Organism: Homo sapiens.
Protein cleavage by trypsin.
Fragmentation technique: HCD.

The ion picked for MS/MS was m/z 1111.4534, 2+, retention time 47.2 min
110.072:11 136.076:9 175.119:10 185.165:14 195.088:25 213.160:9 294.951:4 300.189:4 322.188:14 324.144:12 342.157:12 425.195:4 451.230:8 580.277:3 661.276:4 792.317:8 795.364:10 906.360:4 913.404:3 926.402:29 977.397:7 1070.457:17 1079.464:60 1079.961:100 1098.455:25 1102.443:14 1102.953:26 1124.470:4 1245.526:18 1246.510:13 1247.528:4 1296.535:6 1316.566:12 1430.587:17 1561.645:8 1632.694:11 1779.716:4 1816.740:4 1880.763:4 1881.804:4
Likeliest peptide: HGFTM(+15.99)AMNAFGDMTNEEFR
Reliability: almost certain
Runners-up: none found
PTMs: oxidation on M5
Monoisotopic mass: 2220.9027 Da
Cleavages seen: 15 of 18
Organism: Homo sapiens
Fragment matches: 110.072 is imm. H, 175.119 is y1, 195.088 is b2, 322.188 is y2, 324.144 is b3-18, 342.157 is b3, 425.195 is b4-18, 451.230 is y3, 580.277 is y4, 661.276 is b6, 792.317 is b7, 795.364 is y6, 906.360 is b8, 913.404 is b9-64, 926.402 is y7, 977.397 is b9, 1079.464 is p-64^2, 1079.961 is p-64^2 13C, 1098.455 is y9, 1102.443 is p-18^2, 1102.953 is p-17^2, 1124.470 is b10, 1245.526 is y10, 1316.566 is y11, 1561.645 is y13, 1632.694 is y14, 1779.716 is y15, 1880.763 is y16